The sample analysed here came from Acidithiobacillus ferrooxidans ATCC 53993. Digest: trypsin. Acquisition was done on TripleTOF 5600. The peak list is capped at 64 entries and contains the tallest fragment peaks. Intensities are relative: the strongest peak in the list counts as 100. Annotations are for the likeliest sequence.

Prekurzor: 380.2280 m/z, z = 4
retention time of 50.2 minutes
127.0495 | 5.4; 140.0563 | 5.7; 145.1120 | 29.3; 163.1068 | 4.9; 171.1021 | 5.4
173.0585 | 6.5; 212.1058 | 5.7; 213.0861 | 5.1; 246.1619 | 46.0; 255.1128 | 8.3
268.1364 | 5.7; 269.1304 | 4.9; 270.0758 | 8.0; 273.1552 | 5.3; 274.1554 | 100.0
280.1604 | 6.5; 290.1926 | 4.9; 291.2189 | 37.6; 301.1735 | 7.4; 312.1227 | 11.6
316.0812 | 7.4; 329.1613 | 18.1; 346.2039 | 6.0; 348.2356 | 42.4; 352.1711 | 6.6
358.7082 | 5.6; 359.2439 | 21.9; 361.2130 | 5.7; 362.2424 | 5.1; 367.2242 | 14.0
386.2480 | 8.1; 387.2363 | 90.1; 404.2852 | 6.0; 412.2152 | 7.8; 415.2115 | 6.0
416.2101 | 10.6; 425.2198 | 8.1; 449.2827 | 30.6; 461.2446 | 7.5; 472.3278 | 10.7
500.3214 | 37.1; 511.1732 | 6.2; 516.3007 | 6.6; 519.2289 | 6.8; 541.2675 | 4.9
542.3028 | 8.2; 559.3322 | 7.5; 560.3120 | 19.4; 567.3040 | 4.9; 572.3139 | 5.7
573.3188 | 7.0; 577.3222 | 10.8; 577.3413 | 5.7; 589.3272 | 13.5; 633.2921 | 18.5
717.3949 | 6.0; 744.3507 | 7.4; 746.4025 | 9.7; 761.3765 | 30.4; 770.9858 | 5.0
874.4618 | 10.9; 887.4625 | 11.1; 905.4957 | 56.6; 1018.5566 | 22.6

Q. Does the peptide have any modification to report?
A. Modified: yes (an iTRAQ 4-plex tag on the N-terminus and an iTRAQ 4-plex tag on K11).

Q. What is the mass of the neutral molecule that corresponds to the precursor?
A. 1516.883 Da, the result of (m/z minus 1.00728) times 4.

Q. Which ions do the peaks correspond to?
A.
a1	246.1619
b1	274.1554
y1	291.2189
y2	348.2356
y5-NH3^2	358.7082
a2	359.2439
y5^2	367.2242
b2	387.2363
y3	449.2827
a3	472.3278
b3	500.3214
y4-H2O	559.3322
y4-NH3	560.3120
b9-NH3^2	577.3222
y4	577.3413
y7	905.4957
y8	1018.5566

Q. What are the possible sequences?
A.
- [+144.1021]-ELIIGDRQTGK[+144.1021] (99%)